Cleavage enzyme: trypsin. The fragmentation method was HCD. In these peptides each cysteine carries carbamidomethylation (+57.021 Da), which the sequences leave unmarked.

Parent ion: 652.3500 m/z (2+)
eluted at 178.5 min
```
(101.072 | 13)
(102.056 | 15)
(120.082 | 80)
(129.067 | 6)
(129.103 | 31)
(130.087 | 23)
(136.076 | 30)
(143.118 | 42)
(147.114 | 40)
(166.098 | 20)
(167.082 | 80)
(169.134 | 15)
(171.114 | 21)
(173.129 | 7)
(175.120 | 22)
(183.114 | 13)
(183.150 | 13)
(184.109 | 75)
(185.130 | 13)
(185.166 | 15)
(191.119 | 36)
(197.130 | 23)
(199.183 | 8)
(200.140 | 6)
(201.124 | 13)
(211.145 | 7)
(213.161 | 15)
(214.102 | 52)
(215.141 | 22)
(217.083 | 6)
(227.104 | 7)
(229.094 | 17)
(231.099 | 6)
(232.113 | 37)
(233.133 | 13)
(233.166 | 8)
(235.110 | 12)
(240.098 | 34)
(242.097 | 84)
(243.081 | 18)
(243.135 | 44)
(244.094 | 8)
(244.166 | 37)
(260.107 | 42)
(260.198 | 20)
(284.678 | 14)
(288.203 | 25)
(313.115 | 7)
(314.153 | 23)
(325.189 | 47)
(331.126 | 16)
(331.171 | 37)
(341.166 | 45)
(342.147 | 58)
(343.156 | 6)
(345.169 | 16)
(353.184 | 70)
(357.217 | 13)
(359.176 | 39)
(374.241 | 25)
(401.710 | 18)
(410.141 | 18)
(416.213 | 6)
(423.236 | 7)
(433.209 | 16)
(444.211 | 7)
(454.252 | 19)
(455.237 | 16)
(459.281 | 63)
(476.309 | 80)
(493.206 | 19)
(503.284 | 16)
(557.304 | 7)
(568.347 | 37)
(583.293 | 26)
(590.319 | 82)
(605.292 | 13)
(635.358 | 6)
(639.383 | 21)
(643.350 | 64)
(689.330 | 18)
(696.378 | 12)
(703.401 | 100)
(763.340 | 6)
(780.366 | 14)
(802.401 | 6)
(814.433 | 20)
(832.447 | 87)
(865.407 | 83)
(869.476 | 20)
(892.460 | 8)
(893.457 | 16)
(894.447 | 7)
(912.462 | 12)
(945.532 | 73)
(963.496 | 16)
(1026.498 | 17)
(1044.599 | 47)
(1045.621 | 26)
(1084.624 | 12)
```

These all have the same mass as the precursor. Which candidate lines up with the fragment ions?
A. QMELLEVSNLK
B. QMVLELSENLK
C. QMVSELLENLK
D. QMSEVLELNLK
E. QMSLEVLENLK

(B)
Counting the matched b and y ions gives 5 for A, 11 for B, 8 for C, 5 for D and 6 for E.

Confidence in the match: very likely, 90%
Identified fragments:
y1 147.114
y2 260.198
y3 374.241
y4 503.284
y5 590.319
y6 703.401
y7 832.447
y8 945.532
y9 1044.599
b2 260.107
b3 359.176
y1-H2O 129.103
y1-NH3 130.087
y3-NH3 357.217
y7-H2O 814.433
b2-H2O 242.097
b2-NH3 243.081
b3-H2O 341.166
b3-NH3 342.147
b4-H2O 454.252
b4-NH3 455.237
b5-H2O 583.293
b6-H2O 696.378
b9-H2O 1026.498
a1 101.072
a2 232.113
precursor-H2O++ 643.350
int SEN-H2O 313.115
int SEN 331.126
int LSEN 444.211
imm(E) 102.056